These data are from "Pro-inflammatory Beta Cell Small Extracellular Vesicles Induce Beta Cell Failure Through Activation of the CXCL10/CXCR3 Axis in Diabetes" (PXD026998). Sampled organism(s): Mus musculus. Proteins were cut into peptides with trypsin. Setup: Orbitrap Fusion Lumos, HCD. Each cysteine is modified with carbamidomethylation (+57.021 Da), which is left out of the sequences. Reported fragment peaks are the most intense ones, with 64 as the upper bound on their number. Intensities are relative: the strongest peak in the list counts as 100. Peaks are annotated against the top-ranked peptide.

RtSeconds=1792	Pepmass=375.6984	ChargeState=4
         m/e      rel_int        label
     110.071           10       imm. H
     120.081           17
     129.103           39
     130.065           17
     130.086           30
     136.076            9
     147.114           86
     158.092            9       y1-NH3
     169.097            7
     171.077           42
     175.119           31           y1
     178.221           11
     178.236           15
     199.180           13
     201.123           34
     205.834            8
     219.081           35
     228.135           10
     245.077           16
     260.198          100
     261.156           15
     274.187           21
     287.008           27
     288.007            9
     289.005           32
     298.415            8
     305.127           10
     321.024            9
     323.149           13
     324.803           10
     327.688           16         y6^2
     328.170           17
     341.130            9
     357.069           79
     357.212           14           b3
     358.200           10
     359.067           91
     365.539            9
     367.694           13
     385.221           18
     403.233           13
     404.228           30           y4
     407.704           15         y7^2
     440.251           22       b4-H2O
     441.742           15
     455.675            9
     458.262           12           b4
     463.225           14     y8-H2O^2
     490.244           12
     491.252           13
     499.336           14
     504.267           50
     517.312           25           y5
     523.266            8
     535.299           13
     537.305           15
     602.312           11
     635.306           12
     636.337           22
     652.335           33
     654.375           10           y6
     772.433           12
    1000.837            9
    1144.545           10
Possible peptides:
  KEVTVECHIAGTR, 0.99
Modifications: only the fixed ones; Chemical formula: C62H106N20O21S; Precursor mass error: +5.5 ppm; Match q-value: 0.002; Taxon: Mus musculus